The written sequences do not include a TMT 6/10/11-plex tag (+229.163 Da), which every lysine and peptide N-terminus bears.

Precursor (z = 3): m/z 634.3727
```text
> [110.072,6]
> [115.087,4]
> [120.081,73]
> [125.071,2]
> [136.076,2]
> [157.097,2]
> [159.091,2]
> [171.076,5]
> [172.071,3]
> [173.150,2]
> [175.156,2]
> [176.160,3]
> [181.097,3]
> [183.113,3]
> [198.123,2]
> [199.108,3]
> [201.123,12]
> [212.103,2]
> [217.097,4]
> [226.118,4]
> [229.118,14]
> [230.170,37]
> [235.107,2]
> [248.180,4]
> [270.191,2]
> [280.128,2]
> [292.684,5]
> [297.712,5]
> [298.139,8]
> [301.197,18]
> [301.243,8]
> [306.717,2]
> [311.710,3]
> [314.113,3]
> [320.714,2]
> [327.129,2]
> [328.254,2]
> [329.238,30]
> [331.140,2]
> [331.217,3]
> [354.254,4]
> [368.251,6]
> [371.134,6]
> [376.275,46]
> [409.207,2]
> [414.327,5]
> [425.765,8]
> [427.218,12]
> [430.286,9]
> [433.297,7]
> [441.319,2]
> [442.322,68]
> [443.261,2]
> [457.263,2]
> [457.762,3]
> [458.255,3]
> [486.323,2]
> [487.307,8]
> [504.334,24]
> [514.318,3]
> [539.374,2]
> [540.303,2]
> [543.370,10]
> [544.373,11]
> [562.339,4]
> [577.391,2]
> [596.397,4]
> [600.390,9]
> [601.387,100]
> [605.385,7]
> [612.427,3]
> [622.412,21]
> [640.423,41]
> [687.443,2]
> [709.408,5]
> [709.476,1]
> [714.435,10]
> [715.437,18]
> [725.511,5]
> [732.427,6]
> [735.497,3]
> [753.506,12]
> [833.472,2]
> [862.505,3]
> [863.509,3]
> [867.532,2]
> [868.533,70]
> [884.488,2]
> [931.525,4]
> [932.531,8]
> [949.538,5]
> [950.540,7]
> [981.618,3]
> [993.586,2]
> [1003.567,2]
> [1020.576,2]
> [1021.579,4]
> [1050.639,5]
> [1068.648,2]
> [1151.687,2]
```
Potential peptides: {"VLPTIDLSTMPQK": 0.99}
Modifications: only the fixed ones; Error: -7.7 ppm; Cleavages seen: 12 of 12; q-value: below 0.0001; Protein: Titin (TTN, A0A5F5PKC5); Position in protein: 30624-30636; Protein's organism: Equus caballus; Neutral mass: 1900.096 Da
Annotation:
376.275  y1
504.334  y2
601.387  y3
301.197  y3++
732.427  y4
833.472  y5
329.238  b1
442.322  b2
539.374  b3
640.423  b4
753.506  b5
868.533  b6
981.618  b7
1068.648  b8
486.323  y2-H2O
487.307  y2-NH3
292.684  y3-NH3++
622.412  b4-H2O
735.497  b5-H2O
1050.639  b8-H2O
1151.687  b9-H2O
301.243  a1
414.327  a2
612.427  a4
725.511  a5
181.097  int(PT-H2O)
183.113  int(LS-H2O)
198.123  int(PQ-CO)
199.108  int(PT)
201.123  int(LS)
226.118  int(PQ)
229.118  int(ID)
427.218  int(PTID)
540.303  int(PTIDL)
230.170  whole tag

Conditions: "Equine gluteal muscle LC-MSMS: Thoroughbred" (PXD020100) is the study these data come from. Derived from Equus caballus. Conditions of this sample: strain: Thoroughbred; material: gluteus medius muscle; mixed groups: 5 RER-susceptible and 5 control horses in one TMT11 multiplex. Proteins were proteolysed with trypsin. The mass spectrometer used for acquisition was Q Exactive HF.